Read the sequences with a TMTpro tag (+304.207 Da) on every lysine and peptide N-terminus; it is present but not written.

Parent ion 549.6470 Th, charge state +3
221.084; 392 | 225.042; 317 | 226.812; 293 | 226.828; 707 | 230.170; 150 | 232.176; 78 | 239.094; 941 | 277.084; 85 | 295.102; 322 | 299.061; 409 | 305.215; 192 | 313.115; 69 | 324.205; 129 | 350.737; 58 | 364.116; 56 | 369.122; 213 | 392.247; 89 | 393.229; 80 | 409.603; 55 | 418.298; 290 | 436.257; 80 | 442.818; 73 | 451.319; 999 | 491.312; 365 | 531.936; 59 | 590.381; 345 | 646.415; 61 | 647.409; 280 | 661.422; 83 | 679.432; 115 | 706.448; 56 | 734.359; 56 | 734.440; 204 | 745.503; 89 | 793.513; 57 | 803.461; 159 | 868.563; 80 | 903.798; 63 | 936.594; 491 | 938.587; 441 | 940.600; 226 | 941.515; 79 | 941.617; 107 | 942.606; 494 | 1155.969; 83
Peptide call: SVVGSSM[Oxidation]EVK
Confidence: 0.99
Other contenders: -
Theoretical neutral mass: 1645.9206 Da; Precursor error: -0.9 ppm; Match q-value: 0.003; Taxon: Bdellovibrio bacteriovorus; Neutral mass: 1645.919 Da; Residues whose order the peaks leave open: S6-M7, E8-V9
Peak assignments:
- 451.319: y1 +K
- 679.432: y3 +EV
- 392.247: b1 +S
- 491.312: b2 +V
- 590.381: b3 +V
- 647.409: b4 +G
- 734.440: b5 +S
- 661.422: y3-H2O
- 803.461: b6-H2O
- 706.448: a5
- 364.116: internal SM[Oxidation]E
- 305.215: cleaved tag

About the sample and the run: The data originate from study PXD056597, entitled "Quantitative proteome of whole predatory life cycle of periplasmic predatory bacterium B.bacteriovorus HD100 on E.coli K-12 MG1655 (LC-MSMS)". Sample species: Bdellovibrio bacteriovorus HD100. Cell pellets boiled in SDS/DTT, SP3 cleanup, trypsin digestion, TMTpro 18-plex labelling with pooled reference, high-pH reversed-phase prefractionation into 9 pools, nano-LC C18 DDA on Orbitrap with HCD. The sample: strain: HD100 and K-12 MG1655; material: cell pellet; genotype: wild type; medium: Ca/HEPES buffer. Digest: trypsin. The mass spectrometer used for acquisition was Orbitrap Fusion Lumos.